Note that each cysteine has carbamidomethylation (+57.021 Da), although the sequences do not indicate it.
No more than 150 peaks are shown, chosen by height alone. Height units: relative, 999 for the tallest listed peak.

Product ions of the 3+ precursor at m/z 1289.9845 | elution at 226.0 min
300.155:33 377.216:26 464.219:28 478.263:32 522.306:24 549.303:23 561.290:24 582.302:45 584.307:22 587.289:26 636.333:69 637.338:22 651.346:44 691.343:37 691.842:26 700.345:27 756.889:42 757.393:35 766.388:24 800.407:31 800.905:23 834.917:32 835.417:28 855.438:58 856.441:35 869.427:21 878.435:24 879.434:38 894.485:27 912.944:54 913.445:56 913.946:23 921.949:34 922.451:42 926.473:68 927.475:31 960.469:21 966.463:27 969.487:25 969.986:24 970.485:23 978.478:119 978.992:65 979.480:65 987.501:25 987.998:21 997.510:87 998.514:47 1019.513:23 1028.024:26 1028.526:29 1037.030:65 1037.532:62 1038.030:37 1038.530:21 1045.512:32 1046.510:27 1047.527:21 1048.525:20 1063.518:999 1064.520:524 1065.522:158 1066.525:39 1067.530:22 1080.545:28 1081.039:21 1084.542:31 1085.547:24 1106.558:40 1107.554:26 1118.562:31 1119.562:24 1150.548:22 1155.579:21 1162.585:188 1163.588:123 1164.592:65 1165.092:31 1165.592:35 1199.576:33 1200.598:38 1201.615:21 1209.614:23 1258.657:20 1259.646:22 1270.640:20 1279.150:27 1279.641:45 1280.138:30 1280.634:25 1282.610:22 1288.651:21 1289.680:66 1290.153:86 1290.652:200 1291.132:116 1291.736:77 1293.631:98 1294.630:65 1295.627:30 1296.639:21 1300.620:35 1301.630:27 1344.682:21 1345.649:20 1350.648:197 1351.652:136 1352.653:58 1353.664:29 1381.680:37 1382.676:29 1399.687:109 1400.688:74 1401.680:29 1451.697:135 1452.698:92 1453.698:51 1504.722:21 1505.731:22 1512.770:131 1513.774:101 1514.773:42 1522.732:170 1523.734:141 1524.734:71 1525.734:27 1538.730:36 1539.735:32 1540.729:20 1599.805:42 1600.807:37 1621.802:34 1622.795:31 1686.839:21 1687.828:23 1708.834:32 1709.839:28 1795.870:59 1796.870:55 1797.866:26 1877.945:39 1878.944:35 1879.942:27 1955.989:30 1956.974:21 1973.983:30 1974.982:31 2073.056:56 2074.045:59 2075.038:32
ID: HLSLAEGFAASDTVLSSSSLVSSVATGMVPSGWSATTTR
ID confidence: strong, 90%
Elemental formula: C166H267N45O59S; Theoretical neutral mass: 3866.8996 Da; Matched intensity: 76%; Bond coverage: 28 of 38; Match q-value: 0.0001; Measured neutral mass: 3866.932 Da; Stretches of unproven order: H1-A5, G7-F8, S18-L20, G32-W33, T37-R39
Peaks accounted for: y3+ (377.22); y4+ (478.26); y5+ (549.30); y6+ (636.33); y8+ (879.43); y9+ (966.46); y10+ (1063.52); y11+ (1162.59); y12+ (1293.63); y13+ (1350.65); y14+ (1451.70); y15+ (1522.73); y16+ (1621.80); y17+ (1708.83); y18+ (1795.87); b5+ (522.31); b6+ (651.35); b8+ (855.44); b9+ (926.47); b10+ (997.51); b11+ (1084.54); b12+ (1199.58); b13+ (1300.62); b14+ (1399.69); b14++ (700.35); b15+ (1512.77); b15++ (756.89); b16+ (1599.81); b16++ (800.41); b17+ (1686.84); b20+ (1973.98); b20++ (987.50); b21+ (2073.06); b21++ (1037.03); b22++ (1080.55); b26++ (1259.65); y10-H2O+ (1045.51); y15-H2O+ (1504.72); b14-H2O+ (1381.68); b14-H2O++ (691.34); b17-H2O++ (834.92); b18-H2O++ (878.44); b19-H2O++ (921.95); b20-H2O+ (1955.99); b21-H2O++ (1028.02); b27-H2O++ (1279.15); y6+ iso1 (637.34); b14-H2O++ iso1 (691.84); b15++ iso1 (757.39); b16++ iso1 (800.91); b17-H2O++ iso1 (835.42); b8+ iso1 (856.44); b19-H2O++ iso1 (922.45); b9+ iso1 (927.48); b20++ iso1 (988.00); b10+ iso1 (998.51); b21-H2O++ iso1 (1028.53); b21++ iso1 (1037.53); b21++ iso2 (1038.03); b21++ iso3 (1038.53); y10-H2O+ iso1 (1046.51); y10+ iso1 (1064.52); y10+ iso2 (1065.52); y10+ iso3 (1066.53); b22++ iso1 (1081.04); b11+ iso1 (1085.55); y11+ iso1 (1163.59); y11+ iso2 (1164.59); y11+ iso3 (1165.59); b27-H2O++ iso1 (1279.64); b27-H2O++ iso2 (1280.14); b27-H2O++ iso3 (1280.63); y12+ iso1 (1294.63); y12+ iso2 (1295.63); y12+ iso3 (1296.64); b13+ iso1 (1301.63); y13+ iso1 (1351.65); y13+ iso2 (1352.65); y13+ iso3 (1353.66); b14-H2O+ iso1 (1382.68); b14+ iso1 (1400.69); b14+ iso2 (1401.68); y14+ iso1 (1452.70); y14+ iso2 (1453.70); y15-H2O+ iso1 (1505.73); b15+ iso1 (1513.77); b15+ iso2 (1514.77); y15+ iso1 (1523.73); y15+ iso2 (1524.73); y15+ iso3 (1525.73); b16+ iso1 (1600.81); y16+ iso1 (1622.80); b17+ iso1 (1687.83); y17+ iso1 (1709.84); y18+ iso1 (1796.87); y18+ iso2 (1797.87); b20+ iso1 (1974.98); b21+ iso1 (2074.05); b21+ iso2 (2075.04)

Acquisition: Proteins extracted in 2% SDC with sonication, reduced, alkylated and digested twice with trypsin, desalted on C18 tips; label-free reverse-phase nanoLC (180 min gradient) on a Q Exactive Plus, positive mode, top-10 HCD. Protease for the digest: trypsin. The technique used to fragment the peptides was HCD.